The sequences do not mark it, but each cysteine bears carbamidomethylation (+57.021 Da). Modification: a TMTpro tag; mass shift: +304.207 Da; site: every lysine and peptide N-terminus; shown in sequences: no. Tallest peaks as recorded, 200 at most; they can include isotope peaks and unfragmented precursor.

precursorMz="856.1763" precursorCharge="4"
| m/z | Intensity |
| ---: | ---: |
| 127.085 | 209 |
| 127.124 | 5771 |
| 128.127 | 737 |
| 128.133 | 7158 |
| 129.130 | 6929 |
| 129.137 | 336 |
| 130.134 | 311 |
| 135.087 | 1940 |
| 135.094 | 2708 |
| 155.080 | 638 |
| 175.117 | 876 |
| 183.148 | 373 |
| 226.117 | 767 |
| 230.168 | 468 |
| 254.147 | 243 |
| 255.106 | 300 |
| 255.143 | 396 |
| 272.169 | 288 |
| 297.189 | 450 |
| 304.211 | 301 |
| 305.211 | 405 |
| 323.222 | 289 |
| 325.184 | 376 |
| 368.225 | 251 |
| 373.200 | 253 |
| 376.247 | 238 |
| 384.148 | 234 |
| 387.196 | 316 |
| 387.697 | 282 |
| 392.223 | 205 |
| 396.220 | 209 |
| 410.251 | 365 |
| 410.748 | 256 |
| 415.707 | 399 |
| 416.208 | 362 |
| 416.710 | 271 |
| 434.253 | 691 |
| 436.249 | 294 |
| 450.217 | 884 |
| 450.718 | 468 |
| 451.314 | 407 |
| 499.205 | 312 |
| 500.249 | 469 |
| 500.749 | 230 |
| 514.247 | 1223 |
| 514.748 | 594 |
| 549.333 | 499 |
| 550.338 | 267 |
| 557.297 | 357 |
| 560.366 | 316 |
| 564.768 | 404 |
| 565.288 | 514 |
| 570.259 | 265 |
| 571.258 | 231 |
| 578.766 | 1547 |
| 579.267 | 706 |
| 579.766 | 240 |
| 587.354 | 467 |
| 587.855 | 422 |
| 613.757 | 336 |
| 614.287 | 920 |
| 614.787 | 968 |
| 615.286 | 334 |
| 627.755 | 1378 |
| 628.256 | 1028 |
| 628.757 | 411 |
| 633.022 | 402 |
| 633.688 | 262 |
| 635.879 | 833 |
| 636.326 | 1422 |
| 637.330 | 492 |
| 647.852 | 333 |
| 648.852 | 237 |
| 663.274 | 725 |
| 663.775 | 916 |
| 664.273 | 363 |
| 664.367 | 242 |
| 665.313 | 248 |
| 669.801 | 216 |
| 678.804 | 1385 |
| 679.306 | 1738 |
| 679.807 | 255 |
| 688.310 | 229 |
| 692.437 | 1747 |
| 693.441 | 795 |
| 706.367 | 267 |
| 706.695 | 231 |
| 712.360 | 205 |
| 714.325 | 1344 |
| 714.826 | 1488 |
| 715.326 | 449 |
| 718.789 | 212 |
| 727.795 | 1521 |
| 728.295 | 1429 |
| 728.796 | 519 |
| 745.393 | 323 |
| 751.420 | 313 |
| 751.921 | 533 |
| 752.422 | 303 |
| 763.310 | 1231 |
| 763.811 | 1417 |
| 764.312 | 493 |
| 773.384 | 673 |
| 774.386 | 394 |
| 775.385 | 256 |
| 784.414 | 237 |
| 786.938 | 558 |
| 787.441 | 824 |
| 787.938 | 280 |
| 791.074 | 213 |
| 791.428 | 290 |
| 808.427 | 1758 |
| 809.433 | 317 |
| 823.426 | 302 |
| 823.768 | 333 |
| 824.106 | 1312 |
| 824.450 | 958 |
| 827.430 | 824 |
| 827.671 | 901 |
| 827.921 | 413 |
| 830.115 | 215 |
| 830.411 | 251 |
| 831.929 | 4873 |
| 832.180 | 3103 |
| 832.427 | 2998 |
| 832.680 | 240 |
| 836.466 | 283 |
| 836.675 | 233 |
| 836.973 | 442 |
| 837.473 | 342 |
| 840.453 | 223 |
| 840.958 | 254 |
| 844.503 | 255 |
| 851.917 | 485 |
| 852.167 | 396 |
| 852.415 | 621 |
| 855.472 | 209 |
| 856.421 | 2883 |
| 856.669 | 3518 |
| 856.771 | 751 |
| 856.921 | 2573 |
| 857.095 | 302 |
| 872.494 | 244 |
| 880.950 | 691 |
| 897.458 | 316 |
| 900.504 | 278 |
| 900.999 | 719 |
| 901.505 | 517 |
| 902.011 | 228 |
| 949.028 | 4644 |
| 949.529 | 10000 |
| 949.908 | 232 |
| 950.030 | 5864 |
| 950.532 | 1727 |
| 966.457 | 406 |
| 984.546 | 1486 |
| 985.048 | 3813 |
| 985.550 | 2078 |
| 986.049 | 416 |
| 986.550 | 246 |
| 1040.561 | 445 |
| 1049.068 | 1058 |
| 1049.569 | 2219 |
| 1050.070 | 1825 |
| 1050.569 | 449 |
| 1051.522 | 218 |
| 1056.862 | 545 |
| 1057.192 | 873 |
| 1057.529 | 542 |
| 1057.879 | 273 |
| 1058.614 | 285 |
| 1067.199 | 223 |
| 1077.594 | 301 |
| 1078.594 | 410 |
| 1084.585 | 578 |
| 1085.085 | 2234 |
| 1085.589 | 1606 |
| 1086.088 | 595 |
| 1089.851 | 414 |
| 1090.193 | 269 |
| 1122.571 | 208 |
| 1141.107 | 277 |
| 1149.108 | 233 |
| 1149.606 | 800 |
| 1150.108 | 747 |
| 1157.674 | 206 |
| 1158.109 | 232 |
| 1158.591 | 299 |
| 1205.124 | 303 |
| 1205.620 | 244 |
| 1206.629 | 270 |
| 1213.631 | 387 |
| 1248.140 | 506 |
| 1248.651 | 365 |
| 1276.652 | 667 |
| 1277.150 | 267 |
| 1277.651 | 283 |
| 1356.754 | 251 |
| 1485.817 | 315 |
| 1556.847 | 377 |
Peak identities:
mz,ion
127.12,reporter
128.13,reporter
128.13,reporter
129.13,reporter
129.14,reporter
130.13,reporter
175.12,y1
226.12,internal APG
255.14,y2-NH3
272.17,y2
305.21,cleaved tag
325.18,internal PGAV
368.23,y3-NH3
387.20,b4++
387.70,b4++ isotope
396.22,internal PGAVA
415.71,b5++
416.21,b5++ isotope
416.71,b5++ 2nd isotope
434.25,b1
450.22,b6-H3PO4++
450.72,b6-H3PO4++ isotope
499.21,b6++
514.25,b7-H3PO4++
514.75,b7-H3PO4++ isotope
565.29,b2
578.77,b8-H3PO4++
579.27,b8-H3PO4++ isotope
579.77,b8-H3PO4++ 2nd isotope
587.35,y10++
587.86,y10++ isotope
614.29,b9-H3PO4++
614.79,b9-H3PO4++ isotope
615.29,b9-H3PO4++ 2nd isotope
627.76,b8++
628.26,b8++ isotope
628.76,b8++ 2nd isotope
633.02,y19+++
636.33,b3
637.33,b3 isotope
663.27,b9++
663.78,b9++ isotope
664.27,b9++ 2nd isotope
678.80,b10-H3PO4++
679.31,b10-H3PO4++ isotope
679.81,b10-H3PO4++ 2nd isotope
692.44,y6
693.44,y6 isotope
714.33,b11-H3PO4++
714.83,b11-H3PO4++ isotope
715.33,b11-H3PO4++ 2nd isotope
718.79,b10-H2O++
727.80,b10++
728.30,b10++ isotope
728.80,b10++ 2nd isotope
745.39,a4
751.42,y14++
751.92,y14++ isotope
752.42,y14++ 2nd isotope
763.31,b11++
763.81,b11++ isotope
764.31,b11++ 2nd isotope
773.38,b4
774.39,b4 isotope
775.39,b4 2nd isotope
786.94,y15++
787.44,y15++ isotope
787.94,y15++ 2nd isotope
830.41,b5
836.47,y16++
836.97,y16++ isotope
837.47,y16++ 2nd isotope
851.92,p-NH3++++
852.17,p-NH3++++ isotope
852.42,p-NH3++++ 2nd isotope
900.50,y18++
949.03,y19++
949.53,y19++ isotope
950.03,y19++ 2nd isotope
950.53,y19++ 3rd isotope
984.55,y20++
1040.56,y21-NH3++
1049.07,y21++
1049.57,y21++ isotope
1050.07,y21++ 2nd isotope
1050.57,y21++ 3rd isotope
1084.59,y22++
1149.11,y23++
1356.75,y12-NH3
Best hit: EMAHGS[+79.9663]QEAEAPGAVAGAAEVPREPPILPR - 99%
Modifications: phosphorylation on S6
Calculated mass: 3420.6822 Da
Precursor mass error: -1.8 ppm
Source protein: NudC domain-containing protein 3 (NUDCD3, Q8IVD9)
Protein positions: 141-170
Organism: Homo sapiens
Precursor neutral mass: 3420.676 Da

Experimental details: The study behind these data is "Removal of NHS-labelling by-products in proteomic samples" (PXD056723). Species listed for the study: Homo sapiens and Bos taurus. Conditions of this sample: strain: Expi293; material: cell line tryptic peptides; treatment: pooled quench conditions; extract: phosphopeptide enriched (Zr IMAC); pooled channels: Tris, hydroxylamine, methylamine quench. The sample was digested using trypsin. Instrument and fragmentation method: Orbitrap Ascend, HCD.